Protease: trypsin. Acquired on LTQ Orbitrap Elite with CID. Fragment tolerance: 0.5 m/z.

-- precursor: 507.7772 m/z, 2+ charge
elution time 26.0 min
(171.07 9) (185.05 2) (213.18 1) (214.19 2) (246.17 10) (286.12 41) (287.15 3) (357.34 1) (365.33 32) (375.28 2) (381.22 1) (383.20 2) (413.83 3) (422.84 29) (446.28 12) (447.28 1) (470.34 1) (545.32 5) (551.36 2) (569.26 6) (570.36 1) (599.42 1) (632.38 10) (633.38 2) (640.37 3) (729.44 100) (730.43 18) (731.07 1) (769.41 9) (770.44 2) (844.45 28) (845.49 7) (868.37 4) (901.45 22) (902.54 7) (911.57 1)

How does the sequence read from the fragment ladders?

The precursor's neutral mass is 1013.540 Da, given m/z 507.7772 and charge 2+.

In the y series, reading runs from the C-terminus and begins at water plus a proton (19.018):
y2 246.17: +227.15 = maybe A + R, or K/Q + V, or L/I + N; order not shown
y3 375.28: +129.11 = E
y4 446.28: +71.00 = A
y5 545.32: +99.04 = V
y6 632.38: +87.06 = S
y7 729.44: +97.06 = P
y8 844.45: +115.01 = D
y9 901.45: +57.00 = G
Between the last y ion and the whole peptide (MH+): 113.10 = L/I

b ladder from the N-terminus, baseline proton = 1.007:
b2 171.07: +170.06 = maybe A + V, or G + L/I; order not shown
b3 286.12: +115.05 = D
b4 383.20: +97.08 = P
b ion 569.26: +186.06 = maybe W, or A + D, or E + G, or S + V; order not shown
b ion 640.37: +71.11 = A
b ion 769.41: +129.04 = E
b ion 868.37: +98.96 = V
Taking water and the last b ion from MH+ leaves 128.17 = K/Q

Spectrum assigned to LGDPSVAEVK (calc. 1013.539 Da). The steps do not tell L from I or K from Q, so the letters chosen there are not shown by the ladders.

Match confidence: almost certain
Annotation:
729.44	y_7
286.12	b_3
365.33	y_7(2+)
422.84	y_8(2+)
844.45	y_8
901.45	y_9
730.43	y_7 13C
446.28	y_4
632.38	y_6
246.17	y_2
171.07	b_2
769.41	b_8
902.54	y_9 13C
845.49	y_8 13C
569.26	b_6
545.32	y_5
868.37	b_9
413.83	y_8-18(2+)
640.37	b_7
375.28	y_3
383.20	b_4
633.38	y_6 13C
770.44	b_8 13C
447.28	y_4 13C
570.36	b_6 13C